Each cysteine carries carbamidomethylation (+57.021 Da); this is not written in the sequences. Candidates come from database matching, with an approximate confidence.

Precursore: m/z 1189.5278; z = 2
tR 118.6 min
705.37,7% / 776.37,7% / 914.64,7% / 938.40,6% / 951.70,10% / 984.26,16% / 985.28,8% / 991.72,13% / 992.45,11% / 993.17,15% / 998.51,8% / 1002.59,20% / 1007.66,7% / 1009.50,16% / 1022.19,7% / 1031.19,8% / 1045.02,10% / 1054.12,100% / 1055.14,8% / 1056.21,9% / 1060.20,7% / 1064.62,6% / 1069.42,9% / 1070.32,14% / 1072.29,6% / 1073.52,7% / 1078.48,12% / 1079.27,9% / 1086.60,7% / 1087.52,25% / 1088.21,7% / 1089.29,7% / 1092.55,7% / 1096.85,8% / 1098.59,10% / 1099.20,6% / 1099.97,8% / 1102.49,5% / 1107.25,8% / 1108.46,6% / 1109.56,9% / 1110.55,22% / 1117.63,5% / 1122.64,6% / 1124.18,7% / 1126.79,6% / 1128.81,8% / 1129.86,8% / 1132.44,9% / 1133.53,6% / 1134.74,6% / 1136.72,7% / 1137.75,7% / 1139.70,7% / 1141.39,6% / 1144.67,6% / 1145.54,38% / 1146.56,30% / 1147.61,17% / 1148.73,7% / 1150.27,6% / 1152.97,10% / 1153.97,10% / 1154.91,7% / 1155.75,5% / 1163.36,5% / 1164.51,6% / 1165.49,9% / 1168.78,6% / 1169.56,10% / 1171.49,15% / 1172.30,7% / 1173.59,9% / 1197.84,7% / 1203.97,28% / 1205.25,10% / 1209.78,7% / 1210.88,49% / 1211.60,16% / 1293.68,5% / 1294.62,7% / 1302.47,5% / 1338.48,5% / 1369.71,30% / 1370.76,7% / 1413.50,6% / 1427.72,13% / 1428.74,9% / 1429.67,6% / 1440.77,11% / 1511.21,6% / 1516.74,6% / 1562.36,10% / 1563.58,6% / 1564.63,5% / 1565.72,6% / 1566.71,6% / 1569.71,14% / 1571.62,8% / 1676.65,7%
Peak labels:
* 938.40 = y7
* 1009.50 = y8
* 1516.74 = y13
* 1676.65 = y14
* 1054.12 = y18^2+
* 1110.55 = y19^2+
* 1086.60 = b10
* 1173.59 = b11
* 1369.71 = b13
* 1440.77 = b14
* 1569.71 = b15
* 992.45 = y8-17
* 1145.54 = a11 or y20^2+
* 1370.76 = b13 isotope
Shortlist:
- SALPGYICSHSPVAEN[+0.9840]DTLCW (95%)
Mods: deamidation on N16; Monoisotopic mass: 2377.0355 Da; Backbone bonds with an ion: 9 of 20; Protein match: Glypican-3 (GPC3, P51654); Residues: 403-423; Order taken from the database: S1-A2, P4-I7, S9-H10, P12-V13, N16-W21

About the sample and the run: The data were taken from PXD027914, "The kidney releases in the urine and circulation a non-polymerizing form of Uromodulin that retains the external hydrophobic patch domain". Organism: Homo sapiens. Experimental condition: method: Orbitrap Fusion Lumos, chymotrypsin digest, CID. Cleavage enzyme: chymotrypsin. The spectra were recorded with CID fragmentation. Low-resolution MS/MS; allow 0.5 m/z on fragment masses.